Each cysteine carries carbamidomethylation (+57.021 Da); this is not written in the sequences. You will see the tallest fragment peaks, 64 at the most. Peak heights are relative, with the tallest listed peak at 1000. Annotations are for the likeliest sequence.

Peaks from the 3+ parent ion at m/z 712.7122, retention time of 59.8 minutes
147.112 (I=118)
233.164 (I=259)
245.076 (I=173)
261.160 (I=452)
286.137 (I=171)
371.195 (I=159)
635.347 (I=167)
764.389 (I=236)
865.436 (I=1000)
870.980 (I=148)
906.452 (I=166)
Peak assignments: 147.112 (y1 +K); 635.347 (y5); 764.389 (y6 +E); 865.436 (y7 +T); 261.160 (b2 +IF); 233.164 (a2); 245.076 (internal DE); 286.137 (internal GLD)
Candidates:
1. IFLEQIGLDELTENNFIK	0.90
Monoisotopic mass: 2135.1150 Da; Matched intensity: 84%; Protein: Carbohydrate kinase FGGY C-terminal domain-containing protein (NEZAVI_LOCUS12542, A0A9P0HK20); Precursor neutral mass: 2135.115 Da; Stretches of unproven order: I1-F2, L3-L11, N14-I17

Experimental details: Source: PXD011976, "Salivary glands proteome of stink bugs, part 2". Organism of origin: Nezara viridula. Recorded for this sample: material: salivary glands; sex and stage: mature female; extract: soluble protein extract, trypsin digest. The digesting enzyme was trypsin. The mass spectrometer used for acquisition was Q Exactive Plus.